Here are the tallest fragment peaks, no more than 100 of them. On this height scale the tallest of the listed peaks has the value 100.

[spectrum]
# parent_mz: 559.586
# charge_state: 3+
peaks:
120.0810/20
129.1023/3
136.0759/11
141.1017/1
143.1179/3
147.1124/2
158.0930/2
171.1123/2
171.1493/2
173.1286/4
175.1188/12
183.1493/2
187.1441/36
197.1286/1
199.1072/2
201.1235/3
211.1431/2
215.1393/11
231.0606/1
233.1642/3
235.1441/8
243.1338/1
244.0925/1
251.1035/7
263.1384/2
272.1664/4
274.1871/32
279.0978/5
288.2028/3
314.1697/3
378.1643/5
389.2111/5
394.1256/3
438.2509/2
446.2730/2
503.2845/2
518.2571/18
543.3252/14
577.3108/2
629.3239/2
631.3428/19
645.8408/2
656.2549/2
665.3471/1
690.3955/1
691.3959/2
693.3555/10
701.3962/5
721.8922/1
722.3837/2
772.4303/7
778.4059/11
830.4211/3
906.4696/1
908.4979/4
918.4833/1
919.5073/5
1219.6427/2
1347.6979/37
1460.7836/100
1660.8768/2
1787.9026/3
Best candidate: VYDYDDQFIEDVR
Estimated confidence: very strong
Modified residues: none; Chemical formula: C75H105N17O27; Calculated monoisotopic mass: 1675.7366 Da; Share of listed intensity explained: 33%; Cleavages seen: 10 of 12; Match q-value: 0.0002; Source protein: Peptide transporter PTR2 (SMACR_07567, A0A8S8ZVS7); Position in protein: 347-359; Measured neutral mass: 1675.736 Da; Residues the ladder does not order: V1-Y2, Y4-D5
Fragment assignments: 175.12 [y(1)], 274.19 [y(2)], 389.21 [y(3)], 518.26 [y(4)], 631.34 [y(5)], 778.41 [y(6)], 906.47 [y(7)], 263.14 [b(2)], 378.16 [b(3)], 656.25 [b(5)], 158.09 [y(1)-NH3], 235.14 [a(2)], 394.13 [internal DYD], 120.08 [immonium F], 136.08 [immonium Y]

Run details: Species: Sordaria macrospora. The sample: material: mycelium; medium: biomalt maize medium (BMM), liquid; time: 3 days growth; extract: anti-TagRFP-T pulldown, in-gel tryptic digest. The digest was prepared with trypsin. Measured on Q Exactive HF. Multiply charged fragments may be listed at their singly charged m/z, since the data were charge-deconvoluted.